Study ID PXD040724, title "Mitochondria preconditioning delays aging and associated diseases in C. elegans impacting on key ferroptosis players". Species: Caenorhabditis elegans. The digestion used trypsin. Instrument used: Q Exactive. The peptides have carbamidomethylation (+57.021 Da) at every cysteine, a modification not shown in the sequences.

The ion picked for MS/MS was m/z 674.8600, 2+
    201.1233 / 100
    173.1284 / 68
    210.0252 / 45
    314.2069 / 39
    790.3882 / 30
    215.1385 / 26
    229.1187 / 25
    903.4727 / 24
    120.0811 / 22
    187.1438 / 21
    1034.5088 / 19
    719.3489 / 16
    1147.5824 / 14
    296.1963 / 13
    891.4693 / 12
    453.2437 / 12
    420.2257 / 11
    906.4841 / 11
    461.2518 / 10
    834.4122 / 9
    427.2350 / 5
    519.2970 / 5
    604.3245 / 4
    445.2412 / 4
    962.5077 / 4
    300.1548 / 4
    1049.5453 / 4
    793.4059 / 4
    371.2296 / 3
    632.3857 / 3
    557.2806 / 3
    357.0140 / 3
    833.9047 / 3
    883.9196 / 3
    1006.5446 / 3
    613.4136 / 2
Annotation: 604.32: y5 | 719.35: y6 +D | 790.39: y7 +A | 903.47: y8 +L | 1034.51: y9 +M | 1147.58: y10 +L | 201.12: b2 +TV | 314.21: b3 +L | 445.24: b4 +M | 296.20: b3-H2O | 427.24: b4-H2O | 173.13: a2
Top hit: TVLMLADQMIGR selected as M+1
Confidence in the match: highly likely, 90%
Modified residues: none
Elemental formula: C57H102N16O17S2
Theoretical neutral mass: 1346.7050 Da
Intensity explained: 58%
Bonds covered: 6 of 11
Observed mass: 1347.705 Da (M+1 peak)
Stretches of unproven order: T1-V2, Q8-R12
Likely interfering peptide: DIASAVCLVCIK/2 at m/z 674.85, with 229.12: b2 | 300.15: b3 | 420.23: y3 | 519.30: y4 | 1049.55: y9